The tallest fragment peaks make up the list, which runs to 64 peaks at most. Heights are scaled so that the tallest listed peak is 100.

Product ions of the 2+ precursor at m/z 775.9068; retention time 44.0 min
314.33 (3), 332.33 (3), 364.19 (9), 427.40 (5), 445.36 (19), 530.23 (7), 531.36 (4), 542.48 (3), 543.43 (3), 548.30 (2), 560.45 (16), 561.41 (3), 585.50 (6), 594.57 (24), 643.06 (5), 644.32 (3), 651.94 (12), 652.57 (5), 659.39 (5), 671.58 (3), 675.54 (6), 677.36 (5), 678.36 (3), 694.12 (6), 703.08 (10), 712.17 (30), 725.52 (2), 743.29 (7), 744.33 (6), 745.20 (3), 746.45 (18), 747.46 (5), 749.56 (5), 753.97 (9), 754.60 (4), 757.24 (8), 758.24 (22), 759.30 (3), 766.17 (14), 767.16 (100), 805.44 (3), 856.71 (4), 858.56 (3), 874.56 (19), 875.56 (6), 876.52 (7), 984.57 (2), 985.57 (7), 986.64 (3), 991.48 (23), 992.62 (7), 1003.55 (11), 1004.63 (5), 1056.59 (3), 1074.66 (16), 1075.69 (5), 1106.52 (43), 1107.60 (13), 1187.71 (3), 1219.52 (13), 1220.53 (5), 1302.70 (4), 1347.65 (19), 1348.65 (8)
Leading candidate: TFDLAEKADDLKGK - firm
PTMs: none | Formula: C68H111N17O24 | Monoisotopic mass: 1549.7988 Da | Explained intensity: 76% | Backbone bonds with an ion: 13 of 13 | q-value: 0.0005 | Residues the ladder does not order: none
Peaks accounted for:
* 314.33 = y3-H2O
* 332.33 = y3
* 364.19 = b3
* 427.40 = y4-H2O
* 445.36 = y4
* 530.23 = b5-H2O
* 543.43 = y5-NH3
* 548.30 = b5
* 560.45 = y5
* 561.41 = y5 isotope
* 594.57 = y11²⁺
* 651.94 = y12²⁺
* 659.39 = b6-H2O
* 675.54 = y6
* 677.36 = b6
* 678.36 = b6 isotope
* 703.08 = b13²⁺
* 725.52 = y13²⁺
* 746.45 = y7
* 747.46 = y7 isotope
* 767.16 = prec-H2O²⁺
* 805.44 = b7
* 858.56 = b8-H2O
* 874.56 = y8
* 875.56 = y8 isotope
* 876.52 = b8
* 985.57 = y9-H2O
* 991.48 = b9
* 992.62 = b9 isotope
* 1003.55 = y9
* 1004.63 = y9 isotope
* 1056.59 = y10-H2O
* 1074.66 = y10
* 1075.69 = y10 isotope
* 1106.52 = b10
* 1107.60 = b10 isotope
* 1187.71 = y11
* 1219.52 = b11
* 1220.53 = b11 isotope
* 1302.70 = y12
* 1347.65 = b12
* 1348.65 = b12 isotope

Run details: Material from Bacteroides thetaiotaomicron was analysed. Experimental condition: strain: 3731. The proteins were cleaved with trypsin. Instrument and fragmentation method: LTQ Orbitrap Classic, CID. Expect fragment mass errors of up to 0.5 m/z.